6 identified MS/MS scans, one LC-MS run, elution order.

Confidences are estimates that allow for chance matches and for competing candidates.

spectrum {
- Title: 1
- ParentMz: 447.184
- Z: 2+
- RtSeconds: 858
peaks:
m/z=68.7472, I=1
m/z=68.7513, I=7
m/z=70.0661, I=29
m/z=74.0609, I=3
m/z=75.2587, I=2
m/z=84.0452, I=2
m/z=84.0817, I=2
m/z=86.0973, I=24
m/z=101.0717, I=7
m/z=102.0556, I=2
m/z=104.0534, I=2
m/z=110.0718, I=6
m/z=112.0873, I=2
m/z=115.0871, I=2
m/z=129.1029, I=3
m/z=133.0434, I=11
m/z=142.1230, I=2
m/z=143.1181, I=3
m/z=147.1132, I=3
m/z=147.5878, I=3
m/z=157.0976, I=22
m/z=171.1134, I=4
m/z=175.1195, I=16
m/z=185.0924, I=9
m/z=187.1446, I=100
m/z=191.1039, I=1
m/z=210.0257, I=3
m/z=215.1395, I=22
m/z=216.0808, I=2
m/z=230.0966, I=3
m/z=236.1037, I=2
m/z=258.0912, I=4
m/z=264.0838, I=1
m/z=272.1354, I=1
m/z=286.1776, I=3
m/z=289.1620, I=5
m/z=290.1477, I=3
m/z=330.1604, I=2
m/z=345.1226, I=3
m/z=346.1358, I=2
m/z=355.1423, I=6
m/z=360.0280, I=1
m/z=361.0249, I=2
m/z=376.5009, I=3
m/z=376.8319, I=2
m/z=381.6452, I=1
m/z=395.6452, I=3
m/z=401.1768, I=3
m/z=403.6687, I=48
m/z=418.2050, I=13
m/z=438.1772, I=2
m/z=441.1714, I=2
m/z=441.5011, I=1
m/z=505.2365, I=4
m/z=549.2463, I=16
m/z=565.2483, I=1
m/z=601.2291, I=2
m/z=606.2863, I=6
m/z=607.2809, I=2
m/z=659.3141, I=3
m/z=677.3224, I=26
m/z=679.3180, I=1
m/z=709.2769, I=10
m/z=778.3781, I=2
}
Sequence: SPC[+57.0215]MQDR (near certain, 99%)
Modified residues: carbamidomethylation on C3
Calculated monoisotopic mass: 892.3531 Da
Explained intensity: 43%
Neutral mass: 892.353 Da
Interpreted peaks: 70.0661 is imm. P, 84.0452 is imm. Q-NH3, 101.0717 is imm. Q, 104.0534 is imm. M, 112.0873 is imm. R-NH3, 133.0434 is imm. C(cam), 157.0976 is a2, 175.1195 is y1, 185.0924 is b2, 272.1354 is y2-H2O, 290.1477 is y2, 345.1226 is b3, 346.1358 is y5-H2O++, 355.1423 is y5++, 401.1768 is y3-NH3, 403.6687 is y6++, 418.2050 is y3, 438.1772 is parent-H2O++, 549.2463 is y4, 709.2769 is y5

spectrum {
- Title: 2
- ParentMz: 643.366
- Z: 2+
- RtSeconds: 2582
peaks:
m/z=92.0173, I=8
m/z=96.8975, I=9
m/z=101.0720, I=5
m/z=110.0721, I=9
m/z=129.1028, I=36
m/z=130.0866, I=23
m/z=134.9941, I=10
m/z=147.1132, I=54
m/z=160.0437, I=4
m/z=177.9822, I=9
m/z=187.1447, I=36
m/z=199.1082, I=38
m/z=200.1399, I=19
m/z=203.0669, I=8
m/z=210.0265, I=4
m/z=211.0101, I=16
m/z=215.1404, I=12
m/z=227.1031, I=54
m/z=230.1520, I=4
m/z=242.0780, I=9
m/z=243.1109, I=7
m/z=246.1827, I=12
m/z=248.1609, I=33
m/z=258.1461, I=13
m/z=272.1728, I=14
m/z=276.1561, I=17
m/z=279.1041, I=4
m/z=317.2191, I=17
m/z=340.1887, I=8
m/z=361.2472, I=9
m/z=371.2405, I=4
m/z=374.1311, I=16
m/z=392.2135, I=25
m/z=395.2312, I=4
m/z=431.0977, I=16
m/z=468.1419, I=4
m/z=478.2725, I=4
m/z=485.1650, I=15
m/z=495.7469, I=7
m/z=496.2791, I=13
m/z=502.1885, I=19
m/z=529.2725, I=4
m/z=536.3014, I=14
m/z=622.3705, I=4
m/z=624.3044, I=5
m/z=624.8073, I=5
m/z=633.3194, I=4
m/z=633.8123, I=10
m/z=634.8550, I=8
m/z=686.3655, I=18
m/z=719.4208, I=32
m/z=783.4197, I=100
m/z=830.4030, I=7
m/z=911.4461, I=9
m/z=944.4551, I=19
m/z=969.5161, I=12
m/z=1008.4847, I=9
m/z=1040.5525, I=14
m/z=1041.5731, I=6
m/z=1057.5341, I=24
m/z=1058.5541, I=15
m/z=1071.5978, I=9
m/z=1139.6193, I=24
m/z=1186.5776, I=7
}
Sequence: TINQIRQDAVK (very likely, 90%)
Modified residues: none
Calculated monoisotopic mass: 1284.7150 Da
Explained intensity: 28%
Species: Mus musculus
Neutral mass: 1284.717 Da
Interpreted peaks: 101.0720 is imm. Q, 129.1028 is y1-H2O, 130.0866 is y1-NH3, 147.1132 is y1, 187.1447 is a2, 215.1404 is b2, 246.1827 is y2, 317.2191 is y3, 536.3014 is y9++, 634.8550 is parent-NH3++, 969.5161 is b8, 1040.5525 is b9, 1071.5978 is y9, 1139.6193 is b10
Likely co-fragmented peptide: DSGNQPPAM[+15.9949]VPR (2+), giving 203.0669 is b2, 272.1728 is y2, 371.2405 is y3, 374.1311 is b4, 502.1885 is b5, 686.3655 is y6, 783.4197 is y7

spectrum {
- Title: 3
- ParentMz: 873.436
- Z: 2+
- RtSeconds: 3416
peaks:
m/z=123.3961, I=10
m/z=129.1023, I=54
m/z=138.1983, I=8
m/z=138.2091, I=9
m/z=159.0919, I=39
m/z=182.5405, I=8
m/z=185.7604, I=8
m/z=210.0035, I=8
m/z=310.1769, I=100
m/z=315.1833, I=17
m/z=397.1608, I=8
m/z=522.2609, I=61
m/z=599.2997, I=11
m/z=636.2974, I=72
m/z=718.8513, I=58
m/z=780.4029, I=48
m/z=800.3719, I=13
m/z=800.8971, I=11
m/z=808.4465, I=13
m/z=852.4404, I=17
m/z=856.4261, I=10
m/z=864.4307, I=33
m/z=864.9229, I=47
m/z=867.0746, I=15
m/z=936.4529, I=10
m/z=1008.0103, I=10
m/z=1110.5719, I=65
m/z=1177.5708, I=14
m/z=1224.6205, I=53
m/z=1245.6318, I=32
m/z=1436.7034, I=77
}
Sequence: GEWKPRQIDNPDYK (very likely, 90%)
Modified residues: none
Calculated monoisotopic mass: 1744.8533 Da
Explained intensity: 82%
Species: Mus musculus
Neutral mass: 1744.857 Da
Interpreted peaks: 129.1023 is y1-H2O, 159.0919 is imm. W, 310.1769 is y2, 315.1833 is internal-WK, 522.2609 is y4, 636.2974 is y5, 718.8513 is b12++, 780.4029 is y12++, 800.3719 is b13++, 864.4307 is parent-H2O++, 864.9229 is parent-NH3++, 1110.5719 is b9, 1224.6205 is b10, 1245.6318 is y10, 1436.7034 is b12

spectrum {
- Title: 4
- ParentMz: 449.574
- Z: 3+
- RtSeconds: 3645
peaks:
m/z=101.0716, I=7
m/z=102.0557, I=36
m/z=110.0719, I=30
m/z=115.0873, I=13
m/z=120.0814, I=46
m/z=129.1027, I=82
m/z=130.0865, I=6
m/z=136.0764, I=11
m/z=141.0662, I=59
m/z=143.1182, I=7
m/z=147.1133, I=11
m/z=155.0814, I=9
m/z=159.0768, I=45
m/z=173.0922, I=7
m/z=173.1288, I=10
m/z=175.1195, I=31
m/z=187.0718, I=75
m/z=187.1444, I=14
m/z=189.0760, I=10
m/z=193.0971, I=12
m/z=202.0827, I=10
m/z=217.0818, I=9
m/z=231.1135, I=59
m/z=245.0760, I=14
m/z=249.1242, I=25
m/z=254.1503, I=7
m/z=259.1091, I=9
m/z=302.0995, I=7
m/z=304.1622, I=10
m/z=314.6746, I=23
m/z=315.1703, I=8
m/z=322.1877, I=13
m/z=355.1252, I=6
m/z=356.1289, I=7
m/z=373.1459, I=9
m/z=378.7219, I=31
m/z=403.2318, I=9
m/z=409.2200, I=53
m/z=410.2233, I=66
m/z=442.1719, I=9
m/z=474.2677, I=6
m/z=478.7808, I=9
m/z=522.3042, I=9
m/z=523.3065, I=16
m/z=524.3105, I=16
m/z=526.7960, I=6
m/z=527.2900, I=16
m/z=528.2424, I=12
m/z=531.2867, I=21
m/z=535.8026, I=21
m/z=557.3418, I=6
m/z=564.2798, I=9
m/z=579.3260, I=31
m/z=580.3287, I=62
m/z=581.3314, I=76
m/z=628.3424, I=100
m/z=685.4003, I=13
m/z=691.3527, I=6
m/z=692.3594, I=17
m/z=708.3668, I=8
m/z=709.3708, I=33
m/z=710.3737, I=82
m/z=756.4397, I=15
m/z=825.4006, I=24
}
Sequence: EFNSIKPGAVER (near certain, 99%)
Modified residues: none
Calculated monoisotopic mass: 1345.6990 Da
Explained intensity: 27%
Species: Mus musculus
Neutral mass: 1345.700 Da
Interpreted peaks: 102.0557 is a1, 120.0814 is imm. F, 175.1195 is y1, 249.1242 is a2, 259.1091 is b2-H2O, 304.1622 is y2, 314.6746 is y6++, 378.7219 is y7++, 403.2318 is y3, 474.2677 is y4, 478.7808 is y9++, 526.7960 is y10-H2O++, 527.2900 is y10-NH3++, 531.2867 is y5, 535.8026 is y10++, 628.3424 is y6, 756.4397 is y7

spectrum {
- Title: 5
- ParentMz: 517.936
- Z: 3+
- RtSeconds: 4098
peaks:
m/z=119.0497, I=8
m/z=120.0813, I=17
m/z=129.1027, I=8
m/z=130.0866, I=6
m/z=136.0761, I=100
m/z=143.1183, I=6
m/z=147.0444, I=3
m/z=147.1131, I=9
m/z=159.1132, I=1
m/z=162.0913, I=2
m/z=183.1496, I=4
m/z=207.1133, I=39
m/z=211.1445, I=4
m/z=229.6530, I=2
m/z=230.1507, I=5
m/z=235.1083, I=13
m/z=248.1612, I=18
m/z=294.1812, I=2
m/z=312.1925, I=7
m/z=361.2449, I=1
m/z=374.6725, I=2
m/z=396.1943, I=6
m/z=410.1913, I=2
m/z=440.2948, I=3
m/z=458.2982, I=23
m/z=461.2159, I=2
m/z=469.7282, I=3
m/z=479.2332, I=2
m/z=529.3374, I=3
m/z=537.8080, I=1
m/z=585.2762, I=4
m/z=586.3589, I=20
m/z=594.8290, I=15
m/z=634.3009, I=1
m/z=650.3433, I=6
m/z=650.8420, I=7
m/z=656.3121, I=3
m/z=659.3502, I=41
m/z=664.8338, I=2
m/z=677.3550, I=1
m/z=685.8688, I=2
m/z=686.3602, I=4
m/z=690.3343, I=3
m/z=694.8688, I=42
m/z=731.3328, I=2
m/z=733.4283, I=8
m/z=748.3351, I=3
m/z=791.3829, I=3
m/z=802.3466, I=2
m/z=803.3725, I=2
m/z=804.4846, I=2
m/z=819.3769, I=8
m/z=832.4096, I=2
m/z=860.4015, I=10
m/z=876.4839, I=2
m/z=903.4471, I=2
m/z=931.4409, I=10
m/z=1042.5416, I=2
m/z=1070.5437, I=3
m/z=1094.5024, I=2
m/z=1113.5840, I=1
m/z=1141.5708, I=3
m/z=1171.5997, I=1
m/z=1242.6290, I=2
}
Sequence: YAENRNAFGAPLTK (near certain, 99%)
Modified residues: none
Calculated monoisotopic mass: 1550.7841 Da
Explained intensity: 83%
Species: Mus musculus
Neutral mass: 1550.786 Da
Interpreted peaks: 120.0813 is imm. F, 129.1027 is y1-H2O, 130.0866 is y1-NH3, 136.0761 is imm. Y, 147.1131 is y1, 183.1496 is internal-PL-CO, 207.1133 is a2, 211.1445 is internal-PL, 229.6530 is y4++, 230.1507 is y2-H2O, 235.1083 is b2, 248.1612 is y2, 294.1812 is internal-PLT-H2O, 312.1925 is internal-PLT, 361.2449 is y3, 374.6725 is b6++, 410.1913 is b7++, 458.2982 is y4, 529.3374 is y5, 537.8080 is y10++, 586.3589 is y6, 594.8290 is y11++, 634.3009 is b5, 650.3433 is y12-H2O++, 650.8420 is y12-NH3++, 659.3502 is y12++, 685.8688 is y13-H2O++, 686.3602 is y13-NH3++, 694.8688 is y13++, 733.4283 is y7, 748.3351 is b6, 791.3829 is a7, 802.3466 is b7-NH3, 819.3769 is b7, 1094.5024 is b10

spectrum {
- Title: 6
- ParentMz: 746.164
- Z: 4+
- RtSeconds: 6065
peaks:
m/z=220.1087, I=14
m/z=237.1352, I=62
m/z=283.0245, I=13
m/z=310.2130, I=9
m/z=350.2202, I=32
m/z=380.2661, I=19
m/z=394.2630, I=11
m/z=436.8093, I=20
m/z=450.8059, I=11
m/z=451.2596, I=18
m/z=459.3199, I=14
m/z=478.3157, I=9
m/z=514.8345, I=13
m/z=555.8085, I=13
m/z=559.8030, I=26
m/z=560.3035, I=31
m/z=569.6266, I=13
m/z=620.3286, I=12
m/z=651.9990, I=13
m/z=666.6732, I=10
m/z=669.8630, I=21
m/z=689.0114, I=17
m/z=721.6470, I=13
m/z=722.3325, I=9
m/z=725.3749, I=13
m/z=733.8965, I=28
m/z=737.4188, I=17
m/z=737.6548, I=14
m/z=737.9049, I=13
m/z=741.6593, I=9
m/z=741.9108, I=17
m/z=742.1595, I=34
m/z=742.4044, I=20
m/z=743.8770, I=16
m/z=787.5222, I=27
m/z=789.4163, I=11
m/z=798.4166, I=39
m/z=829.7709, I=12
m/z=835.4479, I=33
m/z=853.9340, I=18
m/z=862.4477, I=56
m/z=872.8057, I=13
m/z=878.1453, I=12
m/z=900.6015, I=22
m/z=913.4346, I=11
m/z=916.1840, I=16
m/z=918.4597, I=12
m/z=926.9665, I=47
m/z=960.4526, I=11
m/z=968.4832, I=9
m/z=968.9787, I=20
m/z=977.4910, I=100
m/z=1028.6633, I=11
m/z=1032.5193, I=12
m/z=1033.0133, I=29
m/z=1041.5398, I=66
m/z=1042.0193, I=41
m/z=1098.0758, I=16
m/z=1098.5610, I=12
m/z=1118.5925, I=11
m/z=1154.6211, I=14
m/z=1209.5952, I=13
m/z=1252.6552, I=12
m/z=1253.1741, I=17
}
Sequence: VHLKPVLLQTEQEQVEHNLASERRK (near certain, 99%)
Modified residues: none
Calculated monoisotopic mass: 2980.6207 Da
Explained intensity: 66%
Species: Mus musculus
Neutral mass: 2980.627 Da
Interpreted peaks: 237.1352 is b2, 310.2130 is internal-PVL, 350.2202 is b3, 394.2630 is b7++, 450.8059 is b8++, 459.3199 is y3, 478.3157 is b4, 514.8345 is b9++, 555.8085 is y9++, 620.3286 is y10++, 651.9990 is y16+++, 669.8630 is y11++, 725.3749 is y12-NH3++, 733.8965 is y12++, 741.6593 is parent-H2O++++, 741.9108 is parent-NH3++++, 742.1595 is parent-NH3++++ isotope, 742.4044 is parent-NH3++++ 2nd isotope, 787.5222 is b7, 789.4163 is y13-H2O++, 798.4166 is y13++, 835.4479 is y21+++, 853.9340 is y14-NH3++, 862.4477 is y14++, 878.1453 is y22+++, 900.6015 is b8, 918.4597 is y15-NH3++, 926.9665 is y15++, 968.4832 is y16-H2O++, 968.9787 is y16-NH3++, 977.4910 is y16++, 1028.6633 is b9, 1032.5193 is y17-H2O++, 1033.0133 is y17-NH3++, 1098.0758 is y18++, 1118.5925 is b19++, 1154.6211 is y19++, 1252.6552 is y21++, 1253.1741 is b22-H2O++

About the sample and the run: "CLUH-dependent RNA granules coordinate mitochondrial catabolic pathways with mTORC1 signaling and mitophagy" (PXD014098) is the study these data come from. The material is from Mus musculus. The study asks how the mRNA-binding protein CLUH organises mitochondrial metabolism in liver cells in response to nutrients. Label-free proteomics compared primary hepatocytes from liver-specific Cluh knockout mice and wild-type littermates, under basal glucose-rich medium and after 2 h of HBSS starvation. The sample: material: primary hepatocytes; genotype: liver-specific Cluh knockout. Protein cleavage by trypsin. Precursors were fragmented using HCD; instrument: Q Exactive.